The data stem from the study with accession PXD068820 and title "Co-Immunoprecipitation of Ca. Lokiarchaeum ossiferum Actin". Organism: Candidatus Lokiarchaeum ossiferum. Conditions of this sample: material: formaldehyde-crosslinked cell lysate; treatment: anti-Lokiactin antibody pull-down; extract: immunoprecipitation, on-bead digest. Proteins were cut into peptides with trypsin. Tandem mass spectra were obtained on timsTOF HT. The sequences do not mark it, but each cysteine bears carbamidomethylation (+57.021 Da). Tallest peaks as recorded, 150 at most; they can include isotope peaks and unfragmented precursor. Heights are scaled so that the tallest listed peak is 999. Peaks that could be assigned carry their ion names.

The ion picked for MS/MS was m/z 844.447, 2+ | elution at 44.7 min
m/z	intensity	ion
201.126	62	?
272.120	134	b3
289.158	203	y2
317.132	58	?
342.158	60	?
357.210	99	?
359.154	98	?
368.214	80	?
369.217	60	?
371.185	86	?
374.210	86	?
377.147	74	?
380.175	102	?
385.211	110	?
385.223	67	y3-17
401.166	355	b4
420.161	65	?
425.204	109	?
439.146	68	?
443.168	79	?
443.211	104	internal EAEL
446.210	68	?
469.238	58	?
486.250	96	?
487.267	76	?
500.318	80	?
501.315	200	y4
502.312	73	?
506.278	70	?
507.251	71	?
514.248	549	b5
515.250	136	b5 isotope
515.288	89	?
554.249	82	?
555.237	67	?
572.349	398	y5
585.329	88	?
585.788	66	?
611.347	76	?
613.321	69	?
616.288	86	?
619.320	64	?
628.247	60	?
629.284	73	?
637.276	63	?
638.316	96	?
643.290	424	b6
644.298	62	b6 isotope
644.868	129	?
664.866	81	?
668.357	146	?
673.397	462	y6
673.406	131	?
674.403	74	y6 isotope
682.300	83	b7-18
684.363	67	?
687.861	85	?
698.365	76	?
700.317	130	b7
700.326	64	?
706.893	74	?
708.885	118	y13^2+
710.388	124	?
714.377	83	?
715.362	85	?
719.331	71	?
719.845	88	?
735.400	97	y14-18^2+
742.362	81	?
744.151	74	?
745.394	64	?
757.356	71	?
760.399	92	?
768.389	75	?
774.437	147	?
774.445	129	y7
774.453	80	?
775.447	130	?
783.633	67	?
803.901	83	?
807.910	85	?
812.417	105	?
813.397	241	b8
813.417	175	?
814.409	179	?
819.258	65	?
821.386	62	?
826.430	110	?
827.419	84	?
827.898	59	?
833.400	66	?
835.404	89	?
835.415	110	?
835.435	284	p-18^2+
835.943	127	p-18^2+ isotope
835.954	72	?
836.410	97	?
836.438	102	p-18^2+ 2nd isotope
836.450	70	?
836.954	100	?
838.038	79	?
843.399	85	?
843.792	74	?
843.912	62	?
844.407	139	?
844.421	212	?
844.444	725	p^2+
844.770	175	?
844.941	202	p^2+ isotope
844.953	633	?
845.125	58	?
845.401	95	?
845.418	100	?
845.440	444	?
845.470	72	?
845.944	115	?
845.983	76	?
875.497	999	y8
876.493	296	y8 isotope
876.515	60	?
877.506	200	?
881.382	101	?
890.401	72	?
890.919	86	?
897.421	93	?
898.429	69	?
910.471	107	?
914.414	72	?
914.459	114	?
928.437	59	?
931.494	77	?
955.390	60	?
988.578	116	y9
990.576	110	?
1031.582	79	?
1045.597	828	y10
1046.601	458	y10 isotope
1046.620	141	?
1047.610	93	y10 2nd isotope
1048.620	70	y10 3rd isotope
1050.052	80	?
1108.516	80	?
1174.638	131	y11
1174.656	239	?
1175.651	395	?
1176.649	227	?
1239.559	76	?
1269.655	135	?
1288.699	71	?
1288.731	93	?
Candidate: AEAELEGLTTTAVINR (99%)
Modifications: none
Molecular formula: C71H122N20O27
Intensity explained: 41%
Bond coverage: 11 of 15
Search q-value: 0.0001
From protein: MoxR family ATPase (NEF87_004460, A0ABY6HXC1)
Protein positions: 295-310
Species: Candidatus Lokiarchaeum
Precursor neutral mass: 1686.879 Da
Order not shown by the fragments: A1-A3, V13-I14, N15-R16